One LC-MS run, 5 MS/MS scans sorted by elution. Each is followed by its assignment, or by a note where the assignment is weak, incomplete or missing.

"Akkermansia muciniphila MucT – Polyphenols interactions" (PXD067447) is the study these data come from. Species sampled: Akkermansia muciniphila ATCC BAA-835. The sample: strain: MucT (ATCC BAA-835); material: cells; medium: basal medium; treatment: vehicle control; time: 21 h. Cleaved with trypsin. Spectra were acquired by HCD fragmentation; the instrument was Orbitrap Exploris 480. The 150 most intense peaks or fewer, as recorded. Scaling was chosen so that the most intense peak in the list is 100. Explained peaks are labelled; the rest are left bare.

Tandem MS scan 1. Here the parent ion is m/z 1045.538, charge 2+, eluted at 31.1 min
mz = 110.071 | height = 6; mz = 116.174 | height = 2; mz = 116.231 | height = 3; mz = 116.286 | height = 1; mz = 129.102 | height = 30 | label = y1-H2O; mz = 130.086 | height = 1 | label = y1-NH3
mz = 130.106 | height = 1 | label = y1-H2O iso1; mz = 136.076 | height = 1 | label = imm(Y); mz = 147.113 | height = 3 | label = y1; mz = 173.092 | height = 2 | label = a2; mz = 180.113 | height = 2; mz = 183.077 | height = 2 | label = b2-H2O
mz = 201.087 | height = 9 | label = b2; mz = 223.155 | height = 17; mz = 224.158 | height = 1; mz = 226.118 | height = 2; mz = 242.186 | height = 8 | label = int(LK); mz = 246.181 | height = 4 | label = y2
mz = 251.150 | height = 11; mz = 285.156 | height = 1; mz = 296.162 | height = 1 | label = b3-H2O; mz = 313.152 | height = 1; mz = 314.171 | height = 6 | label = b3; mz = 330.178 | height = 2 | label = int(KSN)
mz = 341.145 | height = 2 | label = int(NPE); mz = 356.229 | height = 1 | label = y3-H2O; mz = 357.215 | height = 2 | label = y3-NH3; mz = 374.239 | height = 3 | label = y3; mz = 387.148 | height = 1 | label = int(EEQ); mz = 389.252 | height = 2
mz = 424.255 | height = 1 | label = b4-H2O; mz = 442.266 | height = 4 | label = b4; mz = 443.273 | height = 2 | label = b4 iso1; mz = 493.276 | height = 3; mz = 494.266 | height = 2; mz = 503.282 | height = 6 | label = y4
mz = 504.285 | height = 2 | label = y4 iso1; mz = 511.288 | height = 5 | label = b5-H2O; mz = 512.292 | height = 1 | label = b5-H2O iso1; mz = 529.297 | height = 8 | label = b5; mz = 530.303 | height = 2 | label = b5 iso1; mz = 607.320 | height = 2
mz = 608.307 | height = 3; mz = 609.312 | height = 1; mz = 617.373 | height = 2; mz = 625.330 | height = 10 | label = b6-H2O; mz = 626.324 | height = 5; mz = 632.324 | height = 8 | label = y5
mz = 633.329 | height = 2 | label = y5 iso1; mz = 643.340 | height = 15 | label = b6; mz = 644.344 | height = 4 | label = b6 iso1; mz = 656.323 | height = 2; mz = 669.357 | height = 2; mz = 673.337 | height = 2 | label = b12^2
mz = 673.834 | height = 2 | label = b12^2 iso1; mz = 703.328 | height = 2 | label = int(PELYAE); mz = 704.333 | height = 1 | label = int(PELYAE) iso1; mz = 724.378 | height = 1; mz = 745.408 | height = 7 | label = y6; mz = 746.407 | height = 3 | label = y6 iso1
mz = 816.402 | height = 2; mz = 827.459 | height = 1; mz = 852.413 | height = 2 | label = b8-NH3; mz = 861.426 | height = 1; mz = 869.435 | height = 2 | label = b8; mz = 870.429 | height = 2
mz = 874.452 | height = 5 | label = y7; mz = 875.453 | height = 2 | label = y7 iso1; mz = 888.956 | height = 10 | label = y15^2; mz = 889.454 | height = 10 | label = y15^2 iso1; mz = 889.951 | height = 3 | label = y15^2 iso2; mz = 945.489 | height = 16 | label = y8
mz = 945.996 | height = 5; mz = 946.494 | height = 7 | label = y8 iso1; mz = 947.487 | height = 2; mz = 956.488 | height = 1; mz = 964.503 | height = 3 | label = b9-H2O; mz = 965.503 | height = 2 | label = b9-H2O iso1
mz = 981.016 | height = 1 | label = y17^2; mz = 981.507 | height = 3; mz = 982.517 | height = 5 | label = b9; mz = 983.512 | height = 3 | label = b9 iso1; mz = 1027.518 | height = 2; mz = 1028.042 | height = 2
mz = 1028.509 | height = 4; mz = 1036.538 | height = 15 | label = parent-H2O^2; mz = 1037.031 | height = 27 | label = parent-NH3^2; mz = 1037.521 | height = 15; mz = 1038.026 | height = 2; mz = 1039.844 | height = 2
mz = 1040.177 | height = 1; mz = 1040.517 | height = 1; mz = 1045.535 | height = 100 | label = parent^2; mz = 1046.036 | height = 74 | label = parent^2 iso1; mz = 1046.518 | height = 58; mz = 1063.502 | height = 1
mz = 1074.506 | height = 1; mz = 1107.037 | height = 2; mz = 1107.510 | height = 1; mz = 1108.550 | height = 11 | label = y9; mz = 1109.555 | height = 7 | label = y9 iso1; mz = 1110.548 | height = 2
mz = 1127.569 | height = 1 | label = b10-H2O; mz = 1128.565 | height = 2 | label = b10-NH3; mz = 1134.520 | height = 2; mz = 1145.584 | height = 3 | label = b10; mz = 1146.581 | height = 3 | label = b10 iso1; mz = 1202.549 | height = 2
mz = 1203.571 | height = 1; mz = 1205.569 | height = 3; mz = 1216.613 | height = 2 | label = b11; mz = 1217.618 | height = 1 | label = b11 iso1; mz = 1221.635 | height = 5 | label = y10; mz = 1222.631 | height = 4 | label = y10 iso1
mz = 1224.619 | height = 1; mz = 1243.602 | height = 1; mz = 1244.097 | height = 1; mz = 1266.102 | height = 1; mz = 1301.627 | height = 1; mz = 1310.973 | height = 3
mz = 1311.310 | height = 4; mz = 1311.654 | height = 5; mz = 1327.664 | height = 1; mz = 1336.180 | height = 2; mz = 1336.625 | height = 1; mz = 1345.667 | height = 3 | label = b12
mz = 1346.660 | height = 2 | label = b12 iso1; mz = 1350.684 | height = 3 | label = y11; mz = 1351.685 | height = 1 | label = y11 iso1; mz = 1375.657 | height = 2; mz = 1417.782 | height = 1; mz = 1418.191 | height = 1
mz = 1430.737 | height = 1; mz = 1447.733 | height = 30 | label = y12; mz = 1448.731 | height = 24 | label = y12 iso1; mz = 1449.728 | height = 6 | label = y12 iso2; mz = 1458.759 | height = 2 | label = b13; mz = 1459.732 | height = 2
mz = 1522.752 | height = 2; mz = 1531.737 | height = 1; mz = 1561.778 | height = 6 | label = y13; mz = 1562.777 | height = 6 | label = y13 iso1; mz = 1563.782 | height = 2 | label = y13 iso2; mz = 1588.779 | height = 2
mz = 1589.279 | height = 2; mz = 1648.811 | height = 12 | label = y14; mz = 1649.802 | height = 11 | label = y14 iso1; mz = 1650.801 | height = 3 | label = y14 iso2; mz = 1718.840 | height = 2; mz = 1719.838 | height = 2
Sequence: EALKSNPELYAEIEEQVK
Match confidence: 99%
Close rivals: none in contention
Explained intensity: 72%; Protein's organism: Akkermansia muciniphila; Order not fixed by the main ion series: none

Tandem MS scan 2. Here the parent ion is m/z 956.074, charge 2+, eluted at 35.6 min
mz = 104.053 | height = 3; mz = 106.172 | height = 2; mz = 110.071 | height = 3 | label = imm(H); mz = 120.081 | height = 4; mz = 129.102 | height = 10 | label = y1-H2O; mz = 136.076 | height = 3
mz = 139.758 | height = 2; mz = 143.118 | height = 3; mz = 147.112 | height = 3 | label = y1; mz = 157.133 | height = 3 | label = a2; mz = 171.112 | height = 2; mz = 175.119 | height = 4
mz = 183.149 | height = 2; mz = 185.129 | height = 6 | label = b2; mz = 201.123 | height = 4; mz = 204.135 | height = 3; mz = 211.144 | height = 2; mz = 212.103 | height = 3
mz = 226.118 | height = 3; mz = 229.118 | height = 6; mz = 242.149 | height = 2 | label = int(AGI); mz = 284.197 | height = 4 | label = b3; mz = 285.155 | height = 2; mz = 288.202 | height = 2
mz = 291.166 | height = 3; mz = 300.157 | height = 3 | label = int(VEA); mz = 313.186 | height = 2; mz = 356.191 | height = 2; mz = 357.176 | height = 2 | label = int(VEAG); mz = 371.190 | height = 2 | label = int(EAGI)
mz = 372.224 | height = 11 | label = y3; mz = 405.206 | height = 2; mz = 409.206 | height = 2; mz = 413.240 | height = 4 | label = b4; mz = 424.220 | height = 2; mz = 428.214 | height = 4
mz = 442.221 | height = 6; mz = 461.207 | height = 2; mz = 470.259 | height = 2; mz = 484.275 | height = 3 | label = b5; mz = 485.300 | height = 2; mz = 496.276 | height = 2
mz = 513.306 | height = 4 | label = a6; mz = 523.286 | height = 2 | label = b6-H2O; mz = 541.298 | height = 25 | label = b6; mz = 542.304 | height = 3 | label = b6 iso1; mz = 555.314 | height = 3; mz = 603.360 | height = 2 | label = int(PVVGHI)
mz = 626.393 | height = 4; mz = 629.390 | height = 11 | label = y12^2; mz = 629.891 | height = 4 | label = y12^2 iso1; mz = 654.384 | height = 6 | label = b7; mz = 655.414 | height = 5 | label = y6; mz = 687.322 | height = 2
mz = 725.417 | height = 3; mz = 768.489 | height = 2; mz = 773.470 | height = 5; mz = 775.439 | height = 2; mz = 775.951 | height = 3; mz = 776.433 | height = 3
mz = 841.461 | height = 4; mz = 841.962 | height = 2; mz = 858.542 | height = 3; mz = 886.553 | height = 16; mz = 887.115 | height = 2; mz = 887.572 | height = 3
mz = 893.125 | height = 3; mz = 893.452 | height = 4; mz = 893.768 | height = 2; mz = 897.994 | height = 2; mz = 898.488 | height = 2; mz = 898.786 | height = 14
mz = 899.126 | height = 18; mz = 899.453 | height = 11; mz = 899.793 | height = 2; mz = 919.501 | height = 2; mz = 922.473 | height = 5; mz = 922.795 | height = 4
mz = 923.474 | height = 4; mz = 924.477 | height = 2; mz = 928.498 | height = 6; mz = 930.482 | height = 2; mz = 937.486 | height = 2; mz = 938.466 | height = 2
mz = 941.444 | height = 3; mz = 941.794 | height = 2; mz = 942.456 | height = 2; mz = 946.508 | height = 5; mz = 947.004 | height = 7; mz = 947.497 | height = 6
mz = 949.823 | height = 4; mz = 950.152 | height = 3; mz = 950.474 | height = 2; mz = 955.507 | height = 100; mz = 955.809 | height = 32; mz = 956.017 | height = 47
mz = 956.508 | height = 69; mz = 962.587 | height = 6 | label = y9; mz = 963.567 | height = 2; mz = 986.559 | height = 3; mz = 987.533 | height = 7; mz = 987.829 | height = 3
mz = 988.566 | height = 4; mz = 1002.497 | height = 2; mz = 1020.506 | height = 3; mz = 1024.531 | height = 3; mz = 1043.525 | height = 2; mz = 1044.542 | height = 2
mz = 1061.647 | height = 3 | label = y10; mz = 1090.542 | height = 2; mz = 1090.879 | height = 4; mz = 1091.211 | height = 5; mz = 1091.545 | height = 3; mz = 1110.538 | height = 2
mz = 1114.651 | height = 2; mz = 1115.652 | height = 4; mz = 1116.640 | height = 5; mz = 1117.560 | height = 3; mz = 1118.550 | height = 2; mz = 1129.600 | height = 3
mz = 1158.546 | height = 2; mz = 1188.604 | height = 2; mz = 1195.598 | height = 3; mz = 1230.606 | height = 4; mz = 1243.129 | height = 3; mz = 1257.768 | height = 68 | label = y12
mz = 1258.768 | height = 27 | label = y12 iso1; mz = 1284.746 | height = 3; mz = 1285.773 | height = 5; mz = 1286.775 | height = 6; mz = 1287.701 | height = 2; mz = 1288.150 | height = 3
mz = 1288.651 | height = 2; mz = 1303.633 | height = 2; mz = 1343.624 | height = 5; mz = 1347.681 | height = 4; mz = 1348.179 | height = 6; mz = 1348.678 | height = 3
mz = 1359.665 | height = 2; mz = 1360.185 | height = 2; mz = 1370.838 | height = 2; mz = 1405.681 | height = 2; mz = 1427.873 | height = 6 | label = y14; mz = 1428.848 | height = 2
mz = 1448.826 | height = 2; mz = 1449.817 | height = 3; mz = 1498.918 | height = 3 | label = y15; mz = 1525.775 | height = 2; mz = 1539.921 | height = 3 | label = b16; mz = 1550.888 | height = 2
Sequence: AIVEAGIPVVGHIGLLPQK
Match confidence: 99%
Close rivals: none in contention
Explained intensity: 27%; Protein's organism: Akkermansia muciniphila; Order not fixed by the main ion series: A1-I2, P8-V9, G11-I13, G14-L16, P17-Q18
Probable second peptide in the scan: DLMTYGLKENTQLILR, charge 2, m/z 954.52; its peaks: 175.12: y1, 229.12: b2, 288.20: y2, 461.21: b4, 922.47: b8, 986.56: y8, 1114.65: y9

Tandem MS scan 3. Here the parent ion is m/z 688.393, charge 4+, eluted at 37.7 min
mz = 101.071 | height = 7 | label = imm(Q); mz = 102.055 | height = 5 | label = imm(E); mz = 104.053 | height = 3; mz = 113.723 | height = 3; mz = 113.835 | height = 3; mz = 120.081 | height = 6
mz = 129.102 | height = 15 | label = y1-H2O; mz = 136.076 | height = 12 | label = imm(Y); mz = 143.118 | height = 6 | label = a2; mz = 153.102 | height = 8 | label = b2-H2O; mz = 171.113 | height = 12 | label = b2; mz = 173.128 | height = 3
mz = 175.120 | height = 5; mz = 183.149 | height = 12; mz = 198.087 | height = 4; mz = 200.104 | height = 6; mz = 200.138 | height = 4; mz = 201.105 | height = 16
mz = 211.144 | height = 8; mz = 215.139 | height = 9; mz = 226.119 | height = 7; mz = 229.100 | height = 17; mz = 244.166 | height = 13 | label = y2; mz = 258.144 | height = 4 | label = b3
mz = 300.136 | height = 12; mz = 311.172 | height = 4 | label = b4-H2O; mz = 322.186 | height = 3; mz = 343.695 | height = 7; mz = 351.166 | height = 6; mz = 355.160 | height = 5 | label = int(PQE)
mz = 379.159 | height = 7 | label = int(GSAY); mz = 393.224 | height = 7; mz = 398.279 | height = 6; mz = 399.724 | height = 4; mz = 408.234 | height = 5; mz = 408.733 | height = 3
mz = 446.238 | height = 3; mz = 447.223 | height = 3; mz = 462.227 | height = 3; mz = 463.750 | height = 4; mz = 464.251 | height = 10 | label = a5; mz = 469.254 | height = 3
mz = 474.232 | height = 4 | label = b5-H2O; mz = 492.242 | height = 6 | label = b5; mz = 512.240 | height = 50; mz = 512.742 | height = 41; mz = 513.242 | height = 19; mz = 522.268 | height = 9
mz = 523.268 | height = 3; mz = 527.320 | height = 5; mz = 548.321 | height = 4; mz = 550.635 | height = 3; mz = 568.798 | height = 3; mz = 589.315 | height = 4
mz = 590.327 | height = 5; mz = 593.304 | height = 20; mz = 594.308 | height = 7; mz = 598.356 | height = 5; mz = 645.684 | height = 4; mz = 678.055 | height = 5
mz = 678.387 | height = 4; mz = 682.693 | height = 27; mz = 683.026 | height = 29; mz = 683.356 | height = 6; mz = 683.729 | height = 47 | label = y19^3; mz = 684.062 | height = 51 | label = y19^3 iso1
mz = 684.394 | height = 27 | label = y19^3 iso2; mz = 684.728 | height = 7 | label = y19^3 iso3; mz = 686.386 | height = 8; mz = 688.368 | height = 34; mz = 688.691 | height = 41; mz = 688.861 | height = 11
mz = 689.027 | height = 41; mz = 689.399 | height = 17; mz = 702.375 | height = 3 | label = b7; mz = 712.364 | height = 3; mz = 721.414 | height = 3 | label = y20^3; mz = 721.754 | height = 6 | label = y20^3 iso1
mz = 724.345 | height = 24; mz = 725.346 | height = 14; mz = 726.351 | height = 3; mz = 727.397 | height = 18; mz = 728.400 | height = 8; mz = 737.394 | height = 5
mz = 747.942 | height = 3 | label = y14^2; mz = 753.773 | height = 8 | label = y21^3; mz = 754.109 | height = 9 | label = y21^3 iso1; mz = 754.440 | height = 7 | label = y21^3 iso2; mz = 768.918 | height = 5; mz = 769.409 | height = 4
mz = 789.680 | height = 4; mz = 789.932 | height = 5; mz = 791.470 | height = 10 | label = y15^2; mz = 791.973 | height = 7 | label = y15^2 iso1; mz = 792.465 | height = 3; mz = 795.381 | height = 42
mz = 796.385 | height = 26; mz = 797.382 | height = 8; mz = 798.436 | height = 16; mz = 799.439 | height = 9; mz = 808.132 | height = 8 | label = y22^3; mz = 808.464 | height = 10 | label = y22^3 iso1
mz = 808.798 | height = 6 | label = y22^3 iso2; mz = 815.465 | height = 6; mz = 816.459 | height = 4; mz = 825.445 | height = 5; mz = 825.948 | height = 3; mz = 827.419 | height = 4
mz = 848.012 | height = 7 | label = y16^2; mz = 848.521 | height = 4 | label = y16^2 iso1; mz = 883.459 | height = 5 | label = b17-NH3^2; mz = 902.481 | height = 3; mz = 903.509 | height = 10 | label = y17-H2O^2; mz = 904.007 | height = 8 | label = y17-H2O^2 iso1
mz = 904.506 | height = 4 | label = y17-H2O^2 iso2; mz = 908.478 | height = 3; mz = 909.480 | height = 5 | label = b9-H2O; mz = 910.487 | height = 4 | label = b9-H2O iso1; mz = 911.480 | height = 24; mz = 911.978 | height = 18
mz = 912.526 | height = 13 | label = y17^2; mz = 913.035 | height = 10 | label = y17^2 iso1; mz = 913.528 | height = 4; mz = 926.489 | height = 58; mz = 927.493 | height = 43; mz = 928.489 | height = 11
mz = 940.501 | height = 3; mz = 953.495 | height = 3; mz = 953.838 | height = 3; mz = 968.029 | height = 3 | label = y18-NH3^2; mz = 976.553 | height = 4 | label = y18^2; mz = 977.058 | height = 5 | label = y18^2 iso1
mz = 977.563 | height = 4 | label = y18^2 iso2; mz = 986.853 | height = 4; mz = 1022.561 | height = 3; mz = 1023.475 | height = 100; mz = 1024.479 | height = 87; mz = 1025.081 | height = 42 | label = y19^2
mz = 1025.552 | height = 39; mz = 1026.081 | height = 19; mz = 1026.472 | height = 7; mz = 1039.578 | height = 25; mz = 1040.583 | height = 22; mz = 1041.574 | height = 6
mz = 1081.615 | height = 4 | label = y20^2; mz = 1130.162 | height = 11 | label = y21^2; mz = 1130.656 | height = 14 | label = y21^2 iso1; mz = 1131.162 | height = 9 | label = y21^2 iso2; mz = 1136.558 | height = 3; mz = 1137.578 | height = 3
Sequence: IGSAYPLPQELSIEVKGRDLVAGLPK
Match confidence: 90%
Close rivals: none in contention
Explained intensity: 28%; Protein's organism: Akkermansia muciniphila; Order not fixed by the main ion series: I1-G2, I13-L24, P25-K26
Probable second peptide in the scan: AKVVEAEAQIPMAMAEAFR, charge 3, m/z 688.02; its peaks: 175.12: y1, 200.14: b2, 322.19: y2, 393.22: y3, 398.28: b4, 522.27: y4, 527.32: b5, 593.30: y5, 598.36: b6, 724.35: y6, 727.40: b7, 795.38: y7, 798.44: b8, 926.49: b9, 1023.48: y9, 1039.58: b10, 1136.56: y10

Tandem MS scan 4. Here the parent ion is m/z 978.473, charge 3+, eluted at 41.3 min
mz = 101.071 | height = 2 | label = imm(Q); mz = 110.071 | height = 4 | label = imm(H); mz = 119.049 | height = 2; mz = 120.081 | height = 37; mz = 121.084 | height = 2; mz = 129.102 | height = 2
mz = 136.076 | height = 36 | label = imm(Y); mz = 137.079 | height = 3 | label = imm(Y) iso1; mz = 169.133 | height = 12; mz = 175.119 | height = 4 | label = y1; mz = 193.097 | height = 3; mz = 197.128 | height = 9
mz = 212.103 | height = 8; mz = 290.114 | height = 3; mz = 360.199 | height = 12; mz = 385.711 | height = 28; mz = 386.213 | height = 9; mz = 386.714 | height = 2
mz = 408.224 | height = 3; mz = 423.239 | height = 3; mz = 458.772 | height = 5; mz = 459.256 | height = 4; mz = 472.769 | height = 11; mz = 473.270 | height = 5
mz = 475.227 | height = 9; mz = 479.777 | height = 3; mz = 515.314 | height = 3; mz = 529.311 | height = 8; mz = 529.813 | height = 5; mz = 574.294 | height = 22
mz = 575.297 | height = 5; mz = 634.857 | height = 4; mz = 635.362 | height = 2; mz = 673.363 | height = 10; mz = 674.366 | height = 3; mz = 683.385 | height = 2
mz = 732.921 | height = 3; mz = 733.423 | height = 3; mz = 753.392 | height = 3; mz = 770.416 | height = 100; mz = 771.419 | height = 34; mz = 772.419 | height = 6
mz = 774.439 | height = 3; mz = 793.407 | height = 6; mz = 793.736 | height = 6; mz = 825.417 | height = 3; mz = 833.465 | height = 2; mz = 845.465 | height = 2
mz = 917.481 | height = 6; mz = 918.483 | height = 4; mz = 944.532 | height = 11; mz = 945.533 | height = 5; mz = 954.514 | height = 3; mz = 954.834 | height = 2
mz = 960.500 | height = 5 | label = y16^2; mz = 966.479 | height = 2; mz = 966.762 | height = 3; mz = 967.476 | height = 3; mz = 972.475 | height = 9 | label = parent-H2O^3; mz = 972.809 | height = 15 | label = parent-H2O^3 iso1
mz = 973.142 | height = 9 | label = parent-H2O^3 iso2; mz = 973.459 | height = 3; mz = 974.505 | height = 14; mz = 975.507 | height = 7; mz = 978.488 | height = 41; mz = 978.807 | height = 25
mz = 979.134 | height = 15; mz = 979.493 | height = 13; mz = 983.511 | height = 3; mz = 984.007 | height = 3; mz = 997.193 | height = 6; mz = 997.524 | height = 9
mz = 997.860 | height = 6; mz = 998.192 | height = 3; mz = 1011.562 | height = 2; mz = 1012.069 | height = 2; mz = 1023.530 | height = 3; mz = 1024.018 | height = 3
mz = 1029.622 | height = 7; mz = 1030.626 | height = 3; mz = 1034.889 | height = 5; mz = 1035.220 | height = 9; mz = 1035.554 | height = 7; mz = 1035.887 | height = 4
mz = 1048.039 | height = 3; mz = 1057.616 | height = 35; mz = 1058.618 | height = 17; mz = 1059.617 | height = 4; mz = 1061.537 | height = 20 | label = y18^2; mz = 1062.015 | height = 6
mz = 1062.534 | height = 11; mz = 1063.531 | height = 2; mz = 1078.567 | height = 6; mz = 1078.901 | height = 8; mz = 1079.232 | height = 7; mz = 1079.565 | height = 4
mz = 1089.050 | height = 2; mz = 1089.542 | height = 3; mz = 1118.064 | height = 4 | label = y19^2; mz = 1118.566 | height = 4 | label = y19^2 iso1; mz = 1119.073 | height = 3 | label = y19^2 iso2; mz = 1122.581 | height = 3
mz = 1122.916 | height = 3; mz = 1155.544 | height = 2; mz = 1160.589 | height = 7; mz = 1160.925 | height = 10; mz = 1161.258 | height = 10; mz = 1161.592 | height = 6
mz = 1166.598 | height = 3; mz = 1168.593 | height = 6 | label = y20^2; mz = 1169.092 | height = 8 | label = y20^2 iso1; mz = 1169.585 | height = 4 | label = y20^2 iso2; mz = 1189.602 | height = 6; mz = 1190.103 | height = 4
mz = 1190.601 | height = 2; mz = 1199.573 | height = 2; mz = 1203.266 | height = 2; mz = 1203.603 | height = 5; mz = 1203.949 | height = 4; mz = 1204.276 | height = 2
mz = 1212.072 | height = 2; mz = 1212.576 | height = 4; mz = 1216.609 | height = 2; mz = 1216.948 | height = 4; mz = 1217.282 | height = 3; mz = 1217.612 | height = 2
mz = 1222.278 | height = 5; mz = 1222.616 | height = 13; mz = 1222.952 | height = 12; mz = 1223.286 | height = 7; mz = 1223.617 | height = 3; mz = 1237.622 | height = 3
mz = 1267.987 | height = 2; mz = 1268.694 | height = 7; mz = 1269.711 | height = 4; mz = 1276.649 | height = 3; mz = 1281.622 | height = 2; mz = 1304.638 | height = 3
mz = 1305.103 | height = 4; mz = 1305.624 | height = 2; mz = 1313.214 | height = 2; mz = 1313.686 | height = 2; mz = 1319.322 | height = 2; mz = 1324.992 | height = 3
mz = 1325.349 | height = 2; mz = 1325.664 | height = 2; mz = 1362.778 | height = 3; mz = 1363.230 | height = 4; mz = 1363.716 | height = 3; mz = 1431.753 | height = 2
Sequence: ETETHTISDLEQQLSLAVAREDYER
Match confidence: 60%
Close rivals: none in contention

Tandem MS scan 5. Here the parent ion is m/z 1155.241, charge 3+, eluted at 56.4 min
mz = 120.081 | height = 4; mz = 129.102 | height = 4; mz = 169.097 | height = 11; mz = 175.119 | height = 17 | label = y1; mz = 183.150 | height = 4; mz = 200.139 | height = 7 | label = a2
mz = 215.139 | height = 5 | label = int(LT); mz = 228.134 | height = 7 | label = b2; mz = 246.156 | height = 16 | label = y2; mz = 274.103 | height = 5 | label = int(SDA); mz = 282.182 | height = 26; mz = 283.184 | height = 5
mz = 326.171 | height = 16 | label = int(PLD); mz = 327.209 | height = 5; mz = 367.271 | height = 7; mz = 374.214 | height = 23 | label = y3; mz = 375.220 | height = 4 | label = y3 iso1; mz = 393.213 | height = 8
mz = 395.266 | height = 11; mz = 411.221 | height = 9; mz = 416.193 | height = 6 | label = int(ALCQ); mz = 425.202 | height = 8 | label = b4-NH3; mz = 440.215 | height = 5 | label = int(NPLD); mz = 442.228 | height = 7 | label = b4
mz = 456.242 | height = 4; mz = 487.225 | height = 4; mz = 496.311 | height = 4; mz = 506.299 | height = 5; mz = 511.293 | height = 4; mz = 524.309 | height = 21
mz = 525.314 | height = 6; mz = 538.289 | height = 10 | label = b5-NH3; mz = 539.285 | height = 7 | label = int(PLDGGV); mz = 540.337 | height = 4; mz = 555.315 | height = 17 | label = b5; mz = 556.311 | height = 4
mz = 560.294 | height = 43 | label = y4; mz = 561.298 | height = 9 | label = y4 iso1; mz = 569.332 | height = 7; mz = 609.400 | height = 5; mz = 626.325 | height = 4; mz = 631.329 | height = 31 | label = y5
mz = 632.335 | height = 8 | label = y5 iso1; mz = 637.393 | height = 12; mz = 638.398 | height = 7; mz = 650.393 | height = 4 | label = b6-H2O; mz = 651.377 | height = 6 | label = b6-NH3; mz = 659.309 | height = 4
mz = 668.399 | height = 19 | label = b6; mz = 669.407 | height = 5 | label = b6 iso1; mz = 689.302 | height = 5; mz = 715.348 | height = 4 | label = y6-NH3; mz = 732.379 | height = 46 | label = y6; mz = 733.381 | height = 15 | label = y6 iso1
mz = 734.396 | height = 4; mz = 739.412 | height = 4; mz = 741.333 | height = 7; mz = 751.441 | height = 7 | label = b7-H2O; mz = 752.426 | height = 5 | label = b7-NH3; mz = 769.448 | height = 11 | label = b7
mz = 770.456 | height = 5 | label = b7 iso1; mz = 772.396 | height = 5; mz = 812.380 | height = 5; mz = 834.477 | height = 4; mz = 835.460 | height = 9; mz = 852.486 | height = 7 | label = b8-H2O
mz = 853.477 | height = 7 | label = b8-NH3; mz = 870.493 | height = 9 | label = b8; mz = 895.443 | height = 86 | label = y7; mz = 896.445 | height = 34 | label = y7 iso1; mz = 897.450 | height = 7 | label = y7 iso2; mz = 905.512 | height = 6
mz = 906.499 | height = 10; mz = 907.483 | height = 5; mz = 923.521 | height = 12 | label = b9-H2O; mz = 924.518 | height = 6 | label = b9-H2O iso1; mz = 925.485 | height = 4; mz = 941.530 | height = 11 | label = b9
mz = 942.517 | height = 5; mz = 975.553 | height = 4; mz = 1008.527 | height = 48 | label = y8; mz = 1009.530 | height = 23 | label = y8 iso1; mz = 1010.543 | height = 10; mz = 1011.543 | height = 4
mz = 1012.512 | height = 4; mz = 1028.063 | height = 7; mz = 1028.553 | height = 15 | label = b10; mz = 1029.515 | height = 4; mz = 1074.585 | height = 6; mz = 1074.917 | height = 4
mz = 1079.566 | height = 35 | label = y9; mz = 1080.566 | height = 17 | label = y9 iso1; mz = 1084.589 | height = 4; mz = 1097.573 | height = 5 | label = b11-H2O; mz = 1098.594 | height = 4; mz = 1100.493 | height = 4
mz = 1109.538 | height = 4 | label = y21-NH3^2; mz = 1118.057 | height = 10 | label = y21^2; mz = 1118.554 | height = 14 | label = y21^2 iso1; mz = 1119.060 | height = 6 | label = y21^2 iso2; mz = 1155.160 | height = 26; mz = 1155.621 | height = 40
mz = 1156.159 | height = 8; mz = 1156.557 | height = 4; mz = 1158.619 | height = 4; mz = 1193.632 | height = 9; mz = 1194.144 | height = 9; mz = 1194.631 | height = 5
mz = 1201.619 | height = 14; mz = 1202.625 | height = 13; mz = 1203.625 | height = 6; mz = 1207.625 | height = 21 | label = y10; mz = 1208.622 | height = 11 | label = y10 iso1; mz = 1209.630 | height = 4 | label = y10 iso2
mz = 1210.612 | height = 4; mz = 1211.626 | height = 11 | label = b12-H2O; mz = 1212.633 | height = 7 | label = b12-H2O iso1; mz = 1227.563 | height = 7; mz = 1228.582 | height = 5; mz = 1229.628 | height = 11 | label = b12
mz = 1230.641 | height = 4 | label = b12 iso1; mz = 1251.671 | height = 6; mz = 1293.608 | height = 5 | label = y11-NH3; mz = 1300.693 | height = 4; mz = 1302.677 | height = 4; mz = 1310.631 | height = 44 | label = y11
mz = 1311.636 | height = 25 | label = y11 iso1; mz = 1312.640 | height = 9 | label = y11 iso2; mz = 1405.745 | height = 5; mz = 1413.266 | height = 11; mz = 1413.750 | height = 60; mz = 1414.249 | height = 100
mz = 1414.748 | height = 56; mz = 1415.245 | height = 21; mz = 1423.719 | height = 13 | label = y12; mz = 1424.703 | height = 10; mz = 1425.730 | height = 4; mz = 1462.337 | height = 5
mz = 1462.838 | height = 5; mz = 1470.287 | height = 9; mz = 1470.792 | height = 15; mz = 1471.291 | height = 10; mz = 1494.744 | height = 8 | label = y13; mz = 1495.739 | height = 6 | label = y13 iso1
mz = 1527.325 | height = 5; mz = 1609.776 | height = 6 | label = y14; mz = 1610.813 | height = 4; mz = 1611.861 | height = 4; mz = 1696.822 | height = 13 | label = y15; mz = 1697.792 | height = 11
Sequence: QVVDLLTTASSNPLDGGVSDALCQAIYTAWQAR
Match confidence: 99%
Close rivals: none in contention
Explained intensity: 53%; Protein's organism: Akkermansia muciniphila; Order not fixed by the main ion series: Q1-V2, V3-D4, S11-N12, P13-V18
Probable second peptide in the scan: ELPALLPEVDAFIGPDQITKLPEIITQVMDR, charge 3, m/z 1154.63; its peaks: 411.22: b4, 524.31: b5, 637.39: b6, 1201.62: y10